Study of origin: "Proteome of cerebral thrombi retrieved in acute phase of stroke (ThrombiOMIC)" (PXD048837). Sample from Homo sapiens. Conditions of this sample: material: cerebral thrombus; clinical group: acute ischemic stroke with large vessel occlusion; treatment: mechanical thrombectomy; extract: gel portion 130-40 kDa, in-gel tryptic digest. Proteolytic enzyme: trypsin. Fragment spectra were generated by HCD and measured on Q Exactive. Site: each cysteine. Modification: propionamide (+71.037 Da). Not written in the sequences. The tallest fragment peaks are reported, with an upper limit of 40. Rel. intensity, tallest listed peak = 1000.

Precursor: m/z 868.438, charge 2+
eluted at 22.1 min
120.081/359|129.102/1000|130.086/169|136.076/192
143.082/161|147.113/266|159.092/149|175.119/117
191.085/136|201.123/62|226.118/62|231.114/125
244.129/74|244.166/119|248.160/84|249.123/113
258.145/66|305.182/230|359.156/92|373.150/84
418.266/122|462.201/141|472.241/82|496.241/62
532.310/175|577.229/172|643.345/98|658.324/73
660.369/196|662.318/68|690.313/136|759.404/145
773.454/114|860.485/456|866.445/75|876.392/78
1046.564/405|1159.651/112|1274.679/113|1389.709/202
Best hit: SMKDDLWSIQNLGTK
Est. probability: 99%
Calculated mass: 1734.8611 Da; Share of listed intensity explained: 76%; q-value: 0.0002; Neutral mass: 1734.861 Da; Peptide ends: one end was not made by the enzyme; Order not fixed by the main ion series: S1-M2
Fragment assignments:
y1-H2O	129.102
y1-NH3	130.086
y1	147.113
immonium W	159.092
a2	191.085
int(SI)	201.123
int(KD)	244.129
y2	248.160
y3	305.182
int(KDD)	359.156
y4	418.266
b4	462.201
int(KDDL)	472.241
y5	532.310
b5	577.229
y6-NH3	643.345
y6	660.369
a6	662.318
b6	690.313
y13 2+	759.404
y7	773.454
y8	860.485
b7	876.392
y9	1046.564
y10	1159.651
y11	1274.679
y12	1389.709